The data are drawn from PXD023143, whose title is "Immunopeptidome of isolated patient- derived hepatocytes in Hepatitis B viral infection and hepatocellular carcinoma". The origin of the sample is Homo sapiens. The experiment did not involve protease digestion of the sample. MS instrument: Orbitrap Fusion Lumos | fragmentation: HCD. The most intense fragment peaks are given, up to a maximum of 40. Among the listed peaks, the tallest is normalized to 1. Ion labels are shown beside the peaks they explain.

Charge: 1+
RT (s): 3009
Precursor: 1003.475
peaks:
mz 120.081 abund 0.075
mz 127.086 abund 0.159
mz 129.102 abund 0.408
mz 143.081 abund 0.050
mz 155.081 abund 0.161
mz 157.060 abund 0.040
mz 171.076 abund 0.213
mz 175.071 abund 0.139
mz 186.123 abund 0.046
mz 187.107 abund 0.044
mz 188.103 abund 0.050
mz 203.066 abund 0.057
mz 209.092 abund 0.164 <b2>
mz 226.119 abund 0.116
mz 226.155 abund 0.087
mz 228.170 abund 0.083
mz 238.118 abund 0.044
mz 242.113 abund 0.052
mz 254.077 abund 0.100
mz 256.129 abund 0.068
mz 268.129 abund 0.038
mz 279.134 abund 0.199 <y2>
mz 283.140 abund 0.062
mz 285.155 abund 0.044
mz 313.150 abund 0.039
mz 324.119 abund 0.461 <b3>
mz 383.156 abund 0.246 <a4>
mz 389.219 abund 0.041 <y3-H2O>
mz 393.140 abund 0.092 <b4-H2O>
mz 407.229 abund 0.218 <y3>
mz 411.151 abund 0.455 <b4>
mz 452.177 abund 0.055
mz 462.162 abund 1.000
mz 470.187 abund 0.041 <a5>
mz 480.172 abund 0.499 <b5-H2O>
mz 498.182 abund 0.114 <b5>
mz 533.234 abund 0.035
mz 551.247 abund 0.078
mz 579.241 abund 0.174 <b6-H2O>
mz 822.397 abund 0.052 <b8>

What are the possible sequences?
- (pyro)-QPDSSVKPY (confidence 0.99)

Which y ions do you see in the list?
y2 and y3.

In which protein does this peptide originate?
Fibrinogen beta chain (FGB, P02675), residues 258 to 266.